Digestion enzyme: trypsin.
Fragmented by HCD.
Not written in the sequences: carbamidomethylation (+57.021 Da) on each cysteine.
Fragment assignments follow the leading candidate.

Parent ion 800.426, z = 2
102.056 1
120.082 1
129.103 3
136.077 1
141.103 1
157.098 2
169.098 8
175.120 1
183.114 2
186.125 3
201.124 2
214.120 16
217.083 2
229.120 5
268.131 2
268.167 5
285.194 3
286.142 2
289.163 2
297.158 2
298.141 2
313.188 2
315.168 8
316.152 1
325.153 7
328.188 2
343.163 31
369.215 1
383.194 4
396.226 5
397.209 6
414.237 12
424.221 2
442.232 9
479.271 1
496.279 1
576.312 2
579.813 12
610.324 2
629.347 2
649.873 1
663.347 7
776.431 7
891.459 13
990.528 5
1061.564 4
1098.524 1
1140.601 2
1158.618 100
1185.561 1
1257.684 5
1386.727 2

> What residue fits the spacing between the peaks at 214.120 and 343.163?
Delta = 129.043; match: glutamine (Q) with deamidation (residue mass 129.043).

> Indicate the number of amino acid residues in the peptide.
Peptide length = 17 residues.

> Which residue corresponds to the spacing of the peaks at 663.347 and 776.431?
The gap amounts to 113.084; the matching residue is leucine or isoleucine (L/I) at residue mass 113.084.

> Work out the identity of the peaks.
175.120 y1 +R, 289.163 y3 +GG, 576.312 y6 +SSL, 663.347 y7 +S, 776.431 y8 +I, 891.459 y9 +D, 990.528 y10 +V, 1061.564 y11 +A, 1158.618 y12 +P, 579.813 y12++, 1257.684 y13 +V, 629.347 y13++, 1386.727 y14 +Q(+0.98), 214.120 b3 +GGV, 343.163 b4 +Q(+0.98), 442.232 b5 +V, 610.324 b7 +PA, 1140.601 y12-H2O, 325.153 b4-H2O, 424.221 b5-H2O, 186.125 a3, 315.168 a4, 414.237 a5, 129.103 GV-CO internal, 141.103 PA-CO internal, 157.098 GV internal, 169.098 PA internal, 183.114 IS-H2O internal, 201.124 IS internal, 229.120 VQ(+0.98) internal, 268.167 VPA internal, 286.142 GVQ(+0.98) internal, 298.141 DIS-H2O internal, 316.152 DIS internal, 328.188 VQ(+0.98)V internal, 383.194 PAVD internal, 397.209 Q(+0.98)VPA internal, 496.279 PAVDI internal

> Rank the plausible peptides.
GGVQ(+0.98)VPAVDISSSLGGR
Chance of being right: 0.99

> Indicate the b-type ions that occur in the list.
b3, b4, b5 and b7.